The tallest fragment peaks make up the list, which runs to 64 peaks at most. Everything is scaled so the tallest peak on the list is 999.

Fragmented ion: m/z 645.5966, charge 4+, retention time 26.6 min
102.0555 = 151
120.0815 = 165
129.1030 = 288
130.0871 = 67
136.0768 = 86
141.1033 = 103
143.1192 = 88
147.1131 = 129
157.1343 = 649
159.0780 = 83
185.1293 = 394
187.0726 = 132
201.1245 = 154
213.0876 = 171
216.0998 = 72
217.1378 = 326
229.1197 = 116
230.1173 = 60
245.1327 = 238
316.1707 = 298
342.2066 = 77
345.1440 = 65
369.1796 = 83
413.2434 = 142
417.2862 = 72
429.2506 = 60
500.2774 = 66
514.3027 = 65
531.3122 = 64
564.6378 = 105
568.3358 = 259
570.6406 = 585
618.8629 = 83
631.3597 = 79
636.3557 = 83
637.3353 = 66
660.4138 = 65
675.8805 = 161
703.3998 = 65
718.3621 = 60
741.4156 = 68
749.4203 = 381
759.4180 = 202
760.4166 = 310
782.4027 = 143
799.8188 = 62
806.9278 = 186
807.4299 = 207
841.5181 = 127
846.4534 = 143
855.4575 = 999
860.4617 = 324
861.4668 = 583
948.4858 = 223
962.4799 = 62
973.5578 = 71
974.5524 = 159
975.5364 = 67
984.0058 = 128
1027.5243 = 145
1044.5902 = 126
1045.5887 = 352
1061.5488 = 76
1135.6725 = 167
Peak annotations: imm E = 102.0555 | imm F = 120.0815 | y1-H2O+ = 129.1030 | y1-NH3+ = 130.0871 | y1+ = 147.1131 | a2+ = 157.1343 | int(SA) = 159.0780 | b2+ = 185.1293 | int(GE) = 187.0726 | int(LS) = 201.1245 | int(PD) = 213.0876 | int(NT) = 216.0998 | int(LD) = 229.1197 | int(ILD) = 342.2066 | int(SAGE) = 345.1440 | b4+ = 413.2434 | y4+ = 417.2862 | y5-H2O+ = 514.3027 | y10++ = 568.3358 | y15+++ = 570.6406 | y11++ = 618.8629 | y6+ = 660.4138 | y12++ = 675.8805 | b8+ = 741.4156 | y13++ = 749.4203 | y14++ = 806.9278 | y14++ isotope = 807.4299 | y15-H2O++ = 846.4534 | y15++ = 855.4575 | y17++ = 948.4858 | y18++ = 984.0058 | y19++ = 1027.5243 | y10+ = 1135.6725
Call: AILDLSAGEPDFNTPQHIKDAAKK
Match probability: 99%
Mods: none | Elemental formula: C114H183N31O37 | Monoisotopic mass: 2578.3391 Da | Backbone bonds with an ion: 15 of 23 | From protein: Aminotransferase (C3Y92_19775, A0A4P6HQE7) | Residues: 31-54 | Order not shown by the fragments: A1-I2, L3-D4, P15-I18, K19-D20, A21-K23
Likely interfering peptide: MIAITGATGQLGR/2 at m/z 644.86, with b2+ = 245.1327 | b3+ = 316.1707 | y6+ = 631.3597 | y8+ = 759.4180 | y9+ = 860.4617 | y11+ = 1044.5902

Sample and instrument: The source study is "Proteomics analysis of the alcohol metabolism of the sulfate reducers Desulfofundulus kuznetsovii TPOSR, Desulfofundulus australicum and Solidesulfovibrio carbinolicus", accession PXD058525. Sample conditions: material: cells; genotype: wild type; treatment: electron donor: methanol; dose: 20 mM; medium: sulfate basal medium with cobalt and vitamin B12; time: mid-exponential phase. The proteins had been digested by trypsin. Mass spectrometer Orbitrap Exploris 480, fragmentation HCD.